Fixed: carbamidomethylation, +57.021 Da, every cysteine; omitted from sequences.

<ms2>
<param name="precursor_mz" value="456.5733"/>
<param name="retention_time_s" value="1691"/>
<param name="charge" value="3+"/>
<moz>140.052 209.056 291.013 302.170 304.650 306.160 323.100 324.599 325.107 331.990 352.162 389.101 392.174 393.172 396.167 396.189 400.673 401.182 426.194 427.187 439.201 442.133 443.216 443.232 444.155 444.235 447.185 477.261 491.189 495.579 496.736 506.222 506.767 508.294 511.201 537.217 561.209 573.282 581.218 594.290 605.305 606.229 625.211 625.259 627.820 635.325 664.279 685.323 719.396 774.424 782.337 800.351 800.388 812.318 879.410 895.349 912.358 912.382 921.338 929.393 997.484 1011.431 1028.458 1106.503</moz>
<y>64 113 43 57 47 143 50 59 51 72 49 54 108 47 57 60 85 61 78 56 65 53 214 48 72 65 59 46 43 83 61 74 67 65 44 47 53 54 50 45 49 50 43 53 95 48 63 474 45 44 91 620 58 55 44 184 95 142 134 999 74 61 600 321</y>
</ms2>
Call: ILLVEDNQHMR (confidence 99%)
Mods: none
Precursor mass error: -3.4 ppm
Cleavages seen: 7 of 10
Taxon: Caulobacter vibrioides
Neutral mass: 1366.698 Da
Fragment assignments:
929.393,y7
800.351,y6
1028.458,y8
685.323,y5
443.216,y3
306.160,y2
627.820,y10(2+)
912.358,y7-NH3
782.337,y6-H2O
400.673,y6(2+)
426.194,y3-NH3
506.222,y8-NH3(2+)
1011.431,y8-NH3

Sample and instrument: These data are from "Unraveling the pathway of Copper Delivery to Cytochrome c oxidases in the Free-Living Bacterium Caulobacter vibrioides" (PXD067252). Taxonomy: Caulobacter vibrioides NA1000. Conditions of this sample: strain: NA1000; material: whole cells. Peptides were produced with trypsin as the protease. Mass spectrometer: timsTOF Pro.